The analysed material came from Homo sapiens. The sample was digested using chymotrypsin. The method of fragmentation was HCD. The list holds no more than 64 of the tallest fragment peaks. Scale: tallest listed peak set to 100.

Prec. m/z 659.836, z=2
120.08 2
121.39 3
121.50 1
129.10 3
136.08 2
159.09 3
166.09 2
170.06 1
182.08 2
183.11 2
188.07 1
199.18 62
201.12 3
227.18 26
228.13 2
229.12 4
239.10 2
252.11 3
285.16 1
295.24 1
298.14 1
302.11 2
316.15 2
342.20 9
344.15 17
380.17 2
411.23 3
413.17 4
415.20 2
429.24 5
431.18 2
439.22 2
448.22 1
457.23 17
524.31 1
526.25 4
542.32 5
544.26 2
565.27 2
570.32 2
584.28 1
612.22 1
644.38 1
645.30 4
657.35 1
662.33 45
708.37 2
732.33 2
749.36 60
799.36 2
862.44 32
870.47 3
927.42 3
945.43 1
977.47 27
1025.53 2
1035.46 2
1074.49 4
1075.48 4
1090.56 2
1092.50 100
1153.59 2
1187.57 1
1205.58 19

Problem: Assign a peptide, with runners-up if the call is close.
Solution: ILDDLSPRDQF
Confidence in the match: 0.99

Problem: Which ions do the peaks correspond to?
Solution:
120.08  immonium F
166.09  y1
183.11  internal-LS-H2O
199.18  a2
201.12  internal-LS
227.18  b2
229.12  internal-LD
298.14  internal-DLS-H2O
316.15  internal-DLS
342.20  b3
344.15  internal-LDD
429.24  a4
431.18  internal-DDLS
439.22  b4-H2O
457.23  b4
542.32  a5
565.27  y4
570.32  b5
645.30  y5-NH3
657.35  b6
662.33  y5
732.33  y6-NH3
749.36  y6
862.44  y7
977.47  y8
1025.53  b9
1074.49  y9-H2O
1075.48  y9-NH3
1092.50  y9
1153.59  b10
1187.57  y10-H2O
1205.58  y10

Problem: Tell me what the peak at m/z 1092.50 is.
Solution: The identity of the m/z 1092.50 peak is y9: the last 9 residues (DDLSPRDQF), charge 1+.

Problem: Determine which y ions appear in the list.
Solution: y1, y4, y5, y6, y7, y8, y9 and y10.